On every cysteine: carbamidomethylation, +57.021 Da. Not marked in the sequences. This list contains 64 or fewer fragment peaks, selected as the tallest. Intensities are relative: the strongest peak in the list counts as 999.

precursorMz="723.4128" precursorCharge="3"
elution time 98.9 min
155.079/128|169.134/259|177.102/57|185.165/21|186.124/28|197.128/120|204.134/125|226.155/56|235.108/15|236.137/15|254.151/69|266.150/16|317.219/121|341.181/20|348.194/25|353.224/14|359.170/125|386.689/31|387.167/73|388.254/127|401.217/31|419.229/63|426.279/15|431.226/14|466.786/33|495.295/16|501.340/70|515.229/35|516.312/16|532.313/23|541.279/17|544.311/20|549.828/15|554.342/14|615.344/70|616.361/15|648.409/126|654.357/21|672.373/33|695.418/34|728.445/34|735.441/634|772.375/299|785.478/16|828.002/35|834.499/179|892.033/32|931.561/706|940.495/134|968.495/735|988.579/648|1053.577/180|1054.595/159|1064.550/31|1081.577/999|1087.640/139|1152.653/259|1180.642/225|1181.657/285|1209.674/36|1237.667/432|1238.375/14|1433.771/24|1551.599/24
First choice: [Glu->pyro-Glu]-EAGFQTRPVLVGPVSFLALGK
Certainty: moderate
Peaks accounted for: 155.079 = a2, 169.134 = internal-PV-CO, 186.124 = y2-H2O, 197.128 = internal-PV, 204.134 = y2, 235.108 = internal-SF, 254.151 = internal-VGP, 317.219 = y3, 341.181 = internal-GPVS, 348.194 = internal-SFL, 359.170 = a4, 386.689 = b7++, 387.167 = b4, 388.254 = y4, 419.229 = internal-SFLA, 431.226 = internal-PVSF, 501.340 = y5, 515.229 = b5, 544.311 = internal-PVSFL, 648.409 = y6, 735.441 = y7, 772.375 = b7, 834.499 = y8, 931.561 = y9, 940.495 = a9, 968.495 = b9, 988.579 = y10, 1053.577 = a10, 1064.550 = b10-NH3, 1081.577 = b10, 1087.640 = y11, 1152.653 = a11, 1180.642 = b11, 1209.674 = a12, 1237.667 = b12, 1433.771 = b14

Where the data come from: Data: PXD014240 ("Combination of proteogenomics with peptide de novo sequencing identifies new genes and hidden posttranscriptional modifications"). Biological source: Sordaria macrospora. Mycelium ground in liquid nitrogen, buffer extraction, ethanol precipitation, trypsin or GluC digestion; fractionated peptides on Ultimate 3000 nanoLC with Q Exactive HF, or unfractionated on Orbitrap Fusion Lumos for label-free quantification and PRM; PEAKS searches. Conditions of this sample: strain: R19027 (wild type); genotype: wild type; genome: PRJNA391581; material: mycelium; time: 7 days; medium: BMM liquid medium; method: trypsin digestion, pH 8. The digesting enzyme was trypsin.